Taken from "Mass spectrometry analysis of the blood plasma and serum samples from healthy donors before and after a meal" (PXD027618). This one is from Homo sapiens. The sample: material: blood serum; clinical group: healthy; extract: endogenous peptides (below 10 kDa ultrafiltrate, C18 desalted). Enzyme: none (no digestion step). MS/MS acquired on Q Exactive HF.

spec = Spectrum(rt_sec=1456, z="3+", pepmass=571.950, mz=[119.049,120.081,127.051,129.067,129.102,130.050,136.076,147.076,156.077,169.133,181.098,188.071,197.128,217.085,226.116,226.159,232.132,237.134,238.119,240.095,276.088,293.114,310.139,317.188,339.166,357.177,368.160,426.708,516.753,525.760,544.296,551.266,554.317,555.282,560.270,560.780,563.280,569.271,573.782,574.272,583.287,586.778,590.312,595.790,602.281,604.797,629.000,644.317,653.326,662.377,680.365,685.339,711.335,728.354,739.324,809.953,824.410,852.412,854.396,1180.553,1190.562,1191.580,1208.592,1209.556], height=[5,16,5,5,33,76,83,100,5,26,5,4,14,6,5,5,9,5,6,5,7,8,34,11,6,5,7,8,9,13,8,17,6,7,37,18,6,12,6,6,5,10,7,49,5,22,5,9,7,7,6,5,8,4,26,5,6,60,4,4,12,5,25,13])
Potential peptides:
* (pyro)-QQQPHHIPTSAPVYQ, 0.99
Modified residues: cyclisation to pyroglutamate on the N-terminus
Chemical formula: C77H112N22O23
Theoretical neutral mass: 1712.8271 Da
Share of listed intensity explained: 74%
Bonds covered: 11 of 14
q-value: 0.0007
From protein: LIM and SH3 domain protein 1 (LASP1, Q14847)
Position in protein: 158-172
Taxon: Homo sapiens
Order taken from the database: Q1-Q2, P4-H5, P8-T9
Labelled peaks: 147.08 [y1+], 136.08 [imm Y], 130.05 [y1-NH3+], 852.41 [b7+], 595.79 [b11-H2O++], 560.27 [y5-NH3+], 310.14 [y2+], 739.32 [b6+], 169.13 [internal PV-CO], 1208.59 [b11+], 604.80 [b11++], 560.78 [b10-NH3++], 197.13 [internal PV], 525.76 [b9++], 1190.56 [b11-H2O+], 569.27 [b10++], 516.75 [b9-H2O++], 644.32 [b12-H2O++], 426.71 [b7++], 711.34 [a6+], 293.11 [y2-NH3+], 653.33 [b12++], 368.16 [b3+], 574.27 [a5+], 824.41 [a7+], 357.18 [internal PTSA], 1191.58 [b11-NH3+], 226.12 [internal QP], 129.07 [y1-H2O+], 240.10 [b2+], 602.28 [b5+]